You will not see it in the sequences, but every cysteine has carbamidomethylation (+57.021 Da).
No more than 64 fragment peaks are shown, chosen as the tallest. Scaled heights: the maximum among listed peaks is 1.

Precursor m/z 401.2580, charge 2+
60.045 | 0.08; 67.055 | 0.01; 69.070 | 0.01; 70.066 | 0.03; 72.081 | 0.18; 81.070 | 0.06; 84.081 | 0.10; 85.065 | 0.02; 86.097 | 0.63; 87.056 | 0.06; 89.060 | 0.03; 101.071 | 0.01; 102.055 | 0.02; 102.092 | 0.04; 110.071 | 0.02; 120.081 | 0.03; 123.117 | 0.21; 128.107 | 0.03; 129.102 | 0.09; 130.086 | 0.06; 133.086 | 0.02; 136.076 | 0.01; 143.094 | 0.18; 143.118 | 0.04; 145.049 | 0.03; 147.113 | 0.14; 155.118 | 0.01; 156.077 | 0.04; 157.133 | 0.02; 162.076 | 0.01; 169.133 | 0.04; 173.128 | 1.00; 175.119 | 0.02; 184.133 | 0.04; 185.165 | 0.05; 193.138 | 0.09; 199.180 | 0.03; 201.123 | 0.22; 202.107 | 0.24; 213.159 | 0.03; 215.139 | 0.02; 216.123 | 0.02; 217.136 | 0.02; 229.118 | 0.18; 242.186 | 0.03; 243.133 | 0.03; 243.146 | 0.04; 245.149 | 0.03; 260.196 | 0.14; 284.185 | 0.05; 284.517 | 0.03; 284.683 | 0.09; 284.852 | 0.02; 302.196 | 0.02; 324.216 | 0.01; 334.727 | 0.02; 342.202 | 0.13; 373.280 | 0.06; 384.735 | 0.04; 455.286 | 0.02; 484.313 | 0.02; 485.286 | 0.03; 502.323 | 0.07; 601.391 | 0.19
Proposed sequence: SLVEILK - 85%; or SLVELLK - 5%; or SLVELIK - 5%
Formula: C37H68N8O11
Calculated monoisotopic mass: 800.5008 Da
Error: +0.9 ppm
Intensity explained: 66%
Order not shown by the fragments: S1-L2
Fragment assignments, assuming the first: 147.113 (y1), 260.196 (y2), 373.280 (y3), 502.323 (y4), 601.391 (y5), 201.123 (b2), 129.102 (y1-H2O), 130.086 (y1-NH3), 242.186 (y2-H2O), 484.313 (y4-H2O), 60.045 (a1), 173.128 (a2), 185.165 (internal-LV-CO), 213.159 (internal-LV), 215.139 (internal-EI-CO), 229.118 (internal-VE), 243.133 (internal-EI), 342.202 (internal-LVE), 455.286 (internal-LVEI), 72.081 (imm V), 84.081 (imm K-NH3), 86.097 (imm L/I), 102.055 (imm E)

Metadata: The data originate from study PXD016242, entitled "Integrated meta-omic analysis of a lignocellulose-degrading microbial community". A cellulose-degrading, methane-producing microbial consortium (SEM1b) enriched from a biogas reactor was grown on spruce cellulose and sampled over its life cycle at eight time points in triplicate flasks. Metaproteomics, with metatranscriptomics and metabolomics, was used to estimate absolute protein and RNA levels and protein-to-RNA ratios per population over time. The sample: organism: SEM1b microbial consortium (Ruminiclostridium thermocellum, Coprothermobacter proteolyticus, Methanothermobacter thermautotrophicus and others); material: cells from culture; medium: spruce cellulose medium; time: 13 h. Peptides were generated by digestion with trypsin. Instrument and fragmentation method: Q Exactive, HCD.